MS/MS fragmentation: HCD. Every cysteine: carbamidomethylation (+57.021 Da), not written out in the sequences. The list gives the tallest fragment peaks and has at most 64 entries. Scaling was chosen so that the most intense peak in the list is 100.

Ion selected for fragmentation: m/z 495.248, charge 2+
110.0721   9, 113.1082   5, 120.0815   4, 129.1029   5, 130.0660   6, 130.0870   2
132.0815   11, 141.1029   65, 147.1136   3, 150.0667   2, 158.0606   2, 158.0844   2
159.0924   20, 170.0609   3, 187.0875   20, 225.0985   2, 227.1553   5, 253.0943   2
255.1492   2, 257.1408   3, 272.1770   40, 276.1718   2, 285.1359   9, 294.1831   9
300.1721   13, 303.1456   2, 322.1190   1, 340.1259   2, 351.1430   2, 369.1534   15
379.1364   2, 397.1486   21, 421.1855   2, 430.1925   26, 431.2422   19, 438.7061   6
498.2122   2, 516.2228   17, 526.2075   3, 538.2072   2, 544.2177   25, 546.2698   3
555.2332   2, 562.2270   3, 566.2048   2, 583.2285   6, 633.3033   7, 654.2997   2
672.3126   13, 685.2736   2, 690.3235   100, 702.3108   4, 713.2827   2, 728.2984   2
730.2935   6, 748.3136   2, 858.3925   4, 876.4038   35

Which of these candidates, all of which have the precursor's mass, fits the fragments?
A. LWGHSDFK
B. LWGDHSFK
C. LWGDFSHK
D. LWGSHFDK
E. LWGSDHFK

Option E: LWGSDHFK. Totals of matched b and y ions: 7 for A, 7 for B, 6 for C, 7 for D and 9 for E.

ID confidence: very high, 99%
Peak annotations:
immonium H: 110.0721
immonium F: 120.0815
y(1)-H2O: 129.1029
y(1)-NH3: 130.0870
y(1): 147.1136
immonium W: 159.0924
internal DH-CO: 225.0985
internal DH: 253.0943
internal HF-CO: 257.1408
a(2): 272.1770
y(2)-H2O: 276.1718
internal HF: 285.1359
y(2): 294.1831
b(2): 300.1721
internal SDH-H2O: 322.1190
internal SDH: 340.1259
internal GSDH: 397.1486
y(7)-NH3++: 430.1925
y(3): 431.2422
y(7)++: 438.7061
y(4): 546.2698
y(5): 633.3033
y(6)-H2O: 672.3126
y(6): 690.3235
y(7)-H2O: 858.3925
y(7): 876.4038